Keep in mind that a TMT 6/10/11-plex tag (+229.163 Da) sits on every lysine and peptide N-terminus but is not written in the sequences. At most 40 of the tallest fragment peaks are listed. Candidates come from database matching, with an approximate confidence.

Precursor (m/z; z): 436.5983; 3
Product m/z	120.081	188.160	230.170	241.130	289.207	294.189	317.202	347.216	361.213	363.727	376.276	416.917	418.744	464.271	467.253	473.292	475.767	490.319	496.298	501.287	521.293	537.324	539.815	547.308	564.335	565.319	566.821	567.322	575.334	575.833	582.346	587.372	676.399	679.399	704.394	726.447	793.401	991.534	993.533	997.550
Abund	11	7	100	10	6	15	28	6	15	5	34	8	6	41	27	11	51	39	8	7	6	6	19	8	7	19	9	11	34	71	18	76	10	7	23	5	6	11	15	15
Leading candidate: SFTRPNK
Match confidence: high
Lower-ranked matches: none
Modified residues: only the fixed ones
Calculated monoisotopic mass: 1306.7763 Da
Error: -2.5 ppm
Explained intensity: 56%
Protein's organism: Drosophila melanogaster
Observed mass: 1306.773 Da
Marked peaks: 376.276 (y1), 490.319 (y2), 587.372 (y3), 294.189 (y3²⁺), 496.298 (y6²⁺), 317.202 (b1), 464.271 (b2), 565.319 (b3), 361.213 (b4²⁺), 473.292 (y2-NH3), 726.447 (y4-NH3), 363.727 (y4-NH3²⁺), 547.308 (b3-H2O), 704.394 (b4-NH3), 289.207 (a1), 537.324 (a3), 120.081 (F immonium), 230.170 (tag ion)

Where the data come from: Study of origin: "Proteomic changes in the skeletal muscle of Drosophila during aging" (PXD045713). Species of origin: Drosophila melanogaster. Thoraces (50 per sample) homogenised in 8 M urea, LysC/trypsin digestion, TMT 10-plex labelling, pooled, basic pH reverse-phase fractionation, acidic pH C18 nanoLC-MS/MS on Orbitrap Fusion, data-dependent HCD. The sample: run type: fraction series; strain: w1118; material: thorax (skeletal muscle), male; mixed conditions: age 1 week and 8 weeks; fraction: 4. Protease used: trypsin. The peptide ions were fragmented by HCD; the mass spectrometer was Orbitrap Fusion.